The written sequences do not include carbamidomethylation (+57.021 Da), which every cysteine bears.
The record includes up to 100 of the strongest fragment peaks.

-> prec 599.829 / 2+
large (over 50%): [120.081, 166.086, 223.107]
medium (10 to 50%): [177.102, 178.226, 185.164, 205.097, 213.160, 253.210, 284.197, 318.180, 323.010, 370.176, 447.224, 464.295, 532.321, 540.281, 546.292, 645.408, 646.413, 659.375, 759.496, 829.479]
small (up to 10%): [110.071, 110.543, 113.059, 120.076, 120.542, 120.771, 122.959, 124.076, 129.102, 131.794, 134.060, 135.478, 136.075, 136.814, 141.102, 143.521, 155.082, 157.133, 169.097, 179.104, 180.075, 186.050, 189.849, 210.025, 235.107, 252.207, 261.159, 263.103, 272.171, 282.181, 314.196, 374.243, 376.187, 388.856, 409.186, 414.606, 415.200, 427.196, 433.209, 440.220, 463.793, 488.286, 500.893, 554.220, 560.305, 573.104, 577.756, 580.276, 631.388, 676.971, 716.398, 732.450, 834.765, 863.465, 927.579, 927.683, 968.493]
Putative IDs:
1. VIALDFLGFGF	99%
Modifications: none
Elemental formula: C61H87N11O14
Share of listed intensity explained: 54%
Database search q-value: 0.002
Observed mass: 1197.643 Da
Peptide ends: one end was not made by the enzyme
Residues the ladder does not order: V1-I2, L4-F6
Interpreted peaks:
120.081	imm. F
166.086	y1
185.164	a2
205.097	y2-H2O
213.160	b2
223.107	y2
235.107	DF-CO internal
261.159	FL internal
263.103	DF internal
284.197	b3
318.180	FLG internal
370.176	y3
376.187	LDF internal
409.186	y4-H2O
427.196	y4
433.209	DFLG internal
447.224	ALDF internal
540.281	y5
659.375	b6
829.479	b8
968.493	y9-H2O

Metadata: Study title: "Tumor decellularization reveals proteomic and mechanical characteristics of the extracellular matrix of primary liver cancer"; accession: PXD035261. Sample: Homo sapiens. Protein digestion was performed with trypsin. Run on Orbitrap Fusion Lumos, fragmented with HCD.